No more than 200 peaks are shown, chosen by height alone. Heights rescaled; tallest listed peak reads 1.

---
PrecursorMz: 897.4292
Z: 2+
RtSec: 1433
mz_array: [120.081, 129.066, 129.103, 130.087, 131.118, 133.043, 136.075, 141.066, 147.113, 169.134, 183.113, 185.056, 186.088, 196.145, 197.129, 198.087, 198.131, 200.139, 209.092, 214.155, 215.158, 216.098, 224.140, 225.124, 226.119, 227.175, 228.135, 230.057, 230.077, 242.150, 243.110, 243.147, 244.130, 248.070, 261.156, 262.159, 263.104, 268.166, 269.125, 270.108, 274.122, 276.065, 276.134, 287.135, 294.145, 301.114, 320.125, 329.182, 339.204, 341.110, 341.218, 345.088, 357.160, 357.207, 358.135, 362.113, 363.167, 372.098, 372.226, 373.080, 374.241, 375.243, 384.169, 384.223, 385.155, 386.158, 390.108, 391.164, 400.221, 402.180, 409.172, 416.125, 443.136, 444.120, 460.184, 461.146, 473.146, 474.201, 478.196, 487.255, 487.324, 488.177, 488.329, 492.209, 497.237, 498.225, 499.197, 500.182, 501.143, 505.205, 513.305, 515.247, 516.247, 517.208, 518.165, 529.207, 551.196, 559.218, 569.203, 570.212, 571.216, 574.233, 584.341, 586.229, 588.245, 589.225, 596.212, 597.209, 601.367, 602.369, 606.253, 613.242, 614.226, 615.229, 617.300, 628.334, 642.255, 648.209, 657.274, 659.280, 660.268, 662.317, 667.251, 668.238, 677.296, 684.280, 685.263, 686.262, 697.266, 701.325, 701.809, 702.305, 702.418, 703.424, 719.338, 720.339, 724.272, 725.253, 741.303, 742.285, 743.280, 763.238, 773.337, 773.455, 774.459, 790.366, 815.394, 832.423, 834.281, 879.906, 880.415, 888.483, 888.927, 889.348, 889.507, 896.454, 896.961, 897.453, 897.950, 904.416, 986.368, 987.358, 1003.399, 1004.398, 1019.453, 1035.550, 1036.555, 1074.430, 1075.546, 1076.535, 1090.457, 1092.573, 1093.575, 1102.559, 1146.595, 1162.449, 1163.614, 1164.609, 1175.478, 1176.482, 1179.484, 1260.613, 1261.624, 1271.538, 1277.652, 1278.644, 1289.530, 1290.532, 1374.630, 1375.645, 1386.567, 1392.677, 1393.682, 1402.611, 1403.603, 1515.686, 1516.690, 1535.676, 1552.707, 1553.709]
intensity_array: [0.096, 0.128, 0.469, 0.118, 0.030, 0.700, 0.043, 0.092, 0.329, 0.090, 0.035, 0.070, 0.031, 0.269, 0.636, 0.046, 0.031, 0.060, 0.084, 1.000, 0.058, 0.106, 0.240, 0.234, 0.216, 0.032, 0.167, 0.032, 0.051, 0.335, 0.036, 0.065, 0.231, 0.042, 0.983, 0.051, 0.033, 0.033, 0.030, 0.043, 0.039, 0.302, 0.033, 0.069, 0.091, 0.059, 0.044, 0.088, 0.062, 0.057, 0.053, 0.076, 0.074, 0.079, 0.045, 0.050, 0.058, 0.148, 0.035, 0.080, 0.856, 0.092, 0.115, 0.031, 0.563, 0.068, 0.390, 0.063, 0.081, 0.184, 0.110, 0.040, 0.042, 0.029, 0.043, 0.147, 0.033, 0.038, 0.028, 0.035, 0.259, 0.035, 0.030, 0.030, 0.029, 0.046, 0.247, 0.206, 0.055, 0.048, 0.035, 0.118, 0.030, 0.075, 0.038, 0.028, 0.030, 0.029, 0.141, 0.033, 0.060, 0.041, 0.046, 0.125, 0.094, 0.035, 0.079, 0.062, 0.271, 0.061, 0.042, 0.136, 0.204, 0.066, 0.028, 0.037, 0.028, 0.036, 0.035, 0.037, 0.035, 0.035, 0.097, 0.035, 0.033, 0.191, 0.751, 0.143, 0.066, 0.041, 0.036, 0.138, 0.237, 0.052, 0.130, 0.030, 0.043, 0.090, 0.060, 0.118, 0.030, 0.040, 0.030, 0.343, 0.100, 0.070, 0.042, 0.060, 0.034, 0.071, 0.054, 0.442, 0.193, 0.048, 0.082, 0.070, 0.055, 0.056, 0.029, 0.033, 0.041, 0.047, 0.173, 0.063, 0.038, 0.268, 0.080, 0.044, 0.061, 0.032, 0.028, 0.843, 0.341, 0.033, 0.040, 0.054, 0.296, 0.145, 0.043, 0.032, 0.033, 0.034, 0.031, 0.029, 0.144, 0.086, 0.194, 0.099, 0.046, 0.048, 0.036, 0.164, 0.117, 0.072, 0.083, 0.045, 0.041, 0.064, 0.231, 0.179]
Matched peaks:
147.113  y1
261.156  y2
374.241  y3
487.324  y4
601.367  y5
702.418  y6
773.455  y7
888.483  y8
1035.550  y9
1092.573  y10
1163.614  y11
1277.652  y12
1392.677  y13
1552.707  y14
242.150  b2
402.180  b3
517.208  b4
129.103  y1-H2O
130.087  y1-NH3
243.147  y2-H2O
244.130  y2-NH3
584.341  y5-NH3
1075.546  y10-NH3
1260.613  y12-NH3
1375.645  y13-NH3
1535.676  y14-NH3
224.140  b2-H2O
225.124  b2-NH3
384.169  b3-H2O
385.155  b3-NH3
499.197  b4-H2O
500.182  b4-NH3
613.242  b5-H2O
614.226  b5-NH3
684.280  b6-H2O
685.263  b6-NH3
741.303  b7-H2O
742.285  b7-NH3
889.348  b8-NH3
1003.399  b9-H2O
1074.430  b10-H2O
1175.478  b11-H2O
1289.530  b12-H2O
1402.611  b13-H2O
1403.603  b13-NH3
1515.686  b14-H2O
214.155  a2
129.066  int. AG
186.088  int. NA
198.087  int. TN-H2O
200.139  int. NI-CO
216.098  int. TN
227.175  int. IL
228.135  int. NI
230.077  int. DN
243.110  int. NAG
248.070  int. C[+57.0215]D-CO
263.104  int. FD
269.125  int. ATN-H2O
274.122  int. LC[+57.0215]
276.065  int. C[+57.0215]D
276.134  int. AGF
287.135  int. ATN
301.114  int. DNA
320.125  int. GFD
329.182  int. TNI
341.218  int. NIL
358.135  int. DNAG
390.108  int. C[+57.0215]DN
391.164  int. AGFD
400.221  int. ATNI
461.146  int. C[+57.0215]DNA
120.081  imm. F
133.043  imm. C(cam)
215.158  a2 13C
262.159  y2 13C
375.243  y3 13C
386.158  b3-NH3 13C
488.329  y4 13C
602.369  y5 13C
615.229  b5-NH3 13C
686.262  b6-NH3 13C
703.424  y6 13C
774.459  y7 13C
1004.398  b9-H2O 13C
1036.555  y9 13C
1093.575  y10 13C
1164.609  y11 13C
1176.482  b11-H2O 13C
1261.624  y12-NH3 13C
1278.644  y12 13C
1290.532  b12-H2O 13C
1393.682  y13 13C
1516.690  b14-H2O 13C
1553.709  y14 13C
Ranked matches:
- QLC[+57.0215]DNAGFDATNILNK: 99%
Mods: carbamidomethylation on C3 | Molecular formula: C75H120N22O27S | Theoretical neutral mass: 1792.8414 Da | Precursor mass error: +1.4 ppm | Matched intensity: 72% | Backbone bonds with an ion: 14 of 15 | Source protein: T-complex protein 1 subunit eta (CCT7, Q99832) | Organism: Homo sapiens

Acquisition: Species sampled: Homo sapiens. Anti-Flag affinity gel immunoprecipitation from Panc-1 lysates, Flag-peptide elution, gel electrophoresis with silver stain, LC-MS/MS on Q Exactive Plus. Sample conditions: strain: Panc-1; material: pancreatic ductal adenocarcinoma cells; treatment: pull-down with bait Flag-PAI-1; extract: anti-Flag immunoprecipitate. The protease used was trypsin. Data were collected with HCD fragmentation on Q Exactive Plus.